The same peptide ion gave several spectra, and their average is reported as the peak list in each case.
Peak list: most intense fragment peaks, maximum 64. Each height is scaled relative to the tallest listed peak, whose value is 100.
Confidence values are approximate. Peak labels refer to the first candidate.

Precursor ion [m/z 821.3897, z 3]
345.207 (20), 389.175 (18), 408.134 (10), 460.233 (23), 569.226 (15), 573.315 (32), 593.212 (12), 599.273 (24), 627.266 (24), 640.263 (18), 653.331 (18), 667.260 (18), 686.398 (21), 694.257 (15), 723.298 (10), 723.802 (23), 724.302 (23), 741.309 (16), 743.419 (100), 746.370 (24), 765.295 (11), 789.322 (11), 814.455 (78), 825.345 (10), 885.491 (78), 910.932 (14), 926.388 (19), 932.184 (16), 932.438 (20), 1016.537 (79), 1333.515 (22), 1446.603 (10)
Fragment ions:
345.207	y3
460.233	y4
573.315	y5
686.398	y6
743.419	y7
814.455	y8
885.491	y9
1016.537	y10
569.226	b5
640.263	b6
741.309	b7
926.388	b9
1333.515	b12
1446.603	b13
723.298	b7-H2O
408.134	int YED
Likeliest peptide: YGYNAATGQYEDLMAAGIIDPTK
Probability: 0.99
PTMs: none; Elemental formula: C109H164N26O37S; Stretches of unproven order: Y1-A5, G8-Q9, Y10-D12, P21-K23

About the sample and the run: The sample was taken from Zea mays. Fragmentation | CID.